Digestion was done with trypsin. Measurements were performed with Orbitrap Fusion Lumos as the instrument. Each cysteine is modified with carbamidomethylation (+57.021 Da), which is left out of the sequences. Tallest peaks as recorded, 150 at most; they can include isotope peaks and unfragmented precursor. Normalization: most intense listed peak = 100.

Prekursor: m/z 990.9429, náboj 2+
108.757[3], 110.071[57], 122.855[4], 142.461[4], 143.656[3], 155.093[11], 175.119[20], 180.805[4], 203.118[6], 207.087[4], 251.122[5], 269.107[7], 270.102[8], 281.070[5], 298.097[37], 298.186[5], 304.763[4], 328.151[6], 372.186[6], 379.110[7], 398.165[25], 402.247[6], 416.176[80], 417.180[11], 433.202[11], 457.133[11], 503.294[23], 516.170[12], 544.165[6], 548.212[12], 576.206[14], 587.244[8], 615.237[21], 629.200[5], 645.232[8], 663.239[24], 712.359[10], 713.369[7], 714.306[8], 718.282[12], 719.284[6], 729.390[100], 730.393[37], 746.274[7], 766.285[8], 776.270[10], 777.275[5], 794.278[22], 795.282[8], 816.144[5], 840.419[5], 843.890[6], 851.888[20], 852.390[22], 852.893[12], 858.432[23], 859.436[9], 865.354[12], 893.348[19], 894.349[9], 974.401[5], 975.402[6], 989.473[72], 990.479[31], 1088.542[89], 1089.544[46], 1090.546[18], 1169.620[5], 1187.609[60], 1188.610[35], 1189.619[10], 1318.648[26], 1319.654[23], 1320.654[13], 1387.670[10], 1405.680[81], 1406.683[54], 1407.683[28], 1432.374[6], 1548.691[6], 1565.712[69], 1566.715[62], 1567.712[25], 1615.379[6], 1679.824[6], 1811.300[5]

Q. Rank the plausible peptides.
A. FMHCSMVVMEPETGAVR - 0.99

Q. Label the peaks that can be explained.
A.
- 729.390: y7
- 1088.542: y10
- 1405.680: y13
- 416.176: b3
- 1565.712: y14
- 1566.715: y14 iso1
- 1187.609: y11
- 110.071: immonium H
- 1406.683: y13 iso1
- 1089.544: y10 iso1
- 730.393: y7 iso1
- 298.097: internal-HC
- 1188.610: y11 iso1
- 1407.683: y13 iso2
- 1318.648: y12
- 1567.712: y14 iso2
- 398.165: b3-H2O
- 663.239: b5
- 1319.654: y12 iso1
- 858.432: y8
- 503.294: y5
- 852.390: y15^2+ iso1
- 794.278: b6
- 175.119: y1
- 851.888: y15^2+
- 893.348: b7
- 1090.546: y10 iso2
- 576.206: b4
- 1320.654: y12 iso2
- 516.170: internal-MHCS
- 852.893: y15^2+ iso2
- 865.354: a7
- 548.212: a4
- 417.180: b3 iso1
- 712.359: y7-NH3
- 776.270: b6-H2O
- 1387.670: y13-H2O
- 1189.619: y11 iso2
- 859.436: y8 iso1
- 894.349: b7 iso1
- 645.232: b5-H2O
- 795.282: b6 iso1
- 270.102: internal-HC-CO
- 766.285: a6
- 379.110: internal-CSM
- 269.107: internal-MH
- 713.369: y7-NH3 iso1
- 975.402: b8-H2O iso1
- 328.151: internal-PET
- 402.247: y4
- 1548.691: y14-NH3
- 974.401: b8-H2O
- 777.275: b6-H2O iso1
- 840.419: y8-H2O
- 251.122: a2

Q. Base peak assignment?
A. The signal at m/z 729.390 is annotated y7: the last 7 residues (PETGAVR), charge 1+.